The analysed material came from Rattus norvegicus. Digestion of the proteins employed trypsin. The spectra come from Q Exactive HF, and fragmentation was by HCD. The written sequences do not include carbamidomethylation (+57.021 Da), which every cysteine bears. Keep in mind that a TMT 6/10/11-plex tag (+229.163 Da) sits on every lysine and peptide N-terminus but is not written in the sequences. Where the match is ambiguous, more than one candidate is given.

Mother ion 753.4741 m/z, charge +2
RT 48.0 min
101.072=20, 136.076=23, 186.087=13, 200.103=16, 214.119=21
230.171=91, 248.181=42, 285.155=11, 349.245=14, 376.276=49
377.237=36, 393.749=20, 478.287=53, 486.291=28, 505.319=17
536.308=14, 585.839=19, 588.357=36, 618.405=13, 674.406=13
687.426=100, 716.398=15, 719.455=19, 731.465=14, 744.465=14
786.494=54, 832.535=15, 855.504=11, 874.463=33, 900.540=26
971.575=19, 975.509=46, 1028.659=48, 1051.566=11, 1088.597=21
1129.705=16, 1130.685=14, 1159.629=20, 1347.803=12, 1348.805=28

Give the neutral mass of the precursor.
From (m/z − 1.00728) × 2 we get 1504.934 Da.

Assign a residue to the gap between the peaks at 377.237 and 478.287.
Between the peaks lies a gap of 101.050, matching threonine (T), for which the residue mass is 101.048.

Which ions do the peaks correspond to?
376.276 y1 +K, 505.319 y2 +E, 618.405 y3 +L, 719.455 y4 +T, 832.535 y5 +L, 1028.659 y7 +PV, 1129.705 y8 +T, 377.237 b1 +F, 478.287 b2 +T, 674.406 b4 +PV, 349.245 a1, 744.465 prec-H2O²⁺, 230.171 whole tag

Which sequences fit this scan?
FTPVLTLEK
Chance of being right: 99%

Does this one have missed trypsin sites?
None present.

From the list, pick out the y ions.
y1, y2, y3, y4, y5, y7 and y8.

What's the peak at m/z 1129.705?
Ion: y8. m/z: 1129.705. Corresponds to the last 8 residues (TPVLTLEK), charge 1+.